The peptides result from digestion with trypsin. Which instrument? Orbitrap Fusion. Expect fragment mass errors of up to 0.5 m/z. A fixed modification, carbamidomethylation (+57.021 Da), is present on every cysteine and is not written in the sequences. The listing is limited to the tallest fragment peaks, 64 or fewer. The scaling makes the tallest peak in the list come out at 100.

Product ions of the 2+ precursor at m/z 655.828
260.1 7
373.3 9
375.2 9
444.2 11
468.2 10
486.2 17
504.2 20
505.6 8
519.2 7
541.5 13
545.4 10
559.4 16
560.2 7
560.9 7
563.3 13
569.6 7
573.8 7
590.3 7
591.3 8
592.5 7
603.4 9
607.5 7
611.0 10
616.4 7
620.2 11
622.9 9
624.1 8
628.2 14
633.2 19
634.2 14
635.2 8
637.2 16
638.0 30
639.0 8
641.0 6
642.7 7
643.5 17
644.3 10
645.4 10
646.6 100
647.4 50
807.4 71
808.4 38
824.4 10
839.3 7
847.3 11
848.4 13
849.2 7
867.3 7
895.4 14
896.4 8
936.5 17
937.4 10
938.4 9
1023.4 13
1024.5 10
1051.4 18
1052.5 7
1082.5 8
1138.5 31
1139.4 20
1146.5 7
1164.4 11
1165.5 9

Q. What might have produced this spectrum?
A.
* ATDSEFTDAILK [0.99]

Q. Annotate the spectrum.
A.
373.3,y3
444.2,y4
559.4,y5
807.4,y7
936.5,y8
1023.4,y9
1138.5,y10
569.6,y10²⁺
620.2,y11²⁺
375.2,b4
504.2,b5
867.3,b8
1051.4,b10
1164.4,b11
486.2,b5-H2O
633.2,b6-H2O
1146.5,b11-H2O
839.3,a8
646.6,prec-H2O²⁺
808.4,y7 iso1
937.4,y8 iso1
1024.5,y9 iso1
1052.5,b10 iso1
1139.4,y10 iso1
1165.5,b11 iso1

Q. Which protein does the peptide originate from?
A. Pyruvate kinase (KP509_07G078300, A0A8T2UGJ8), residues 463 to 474.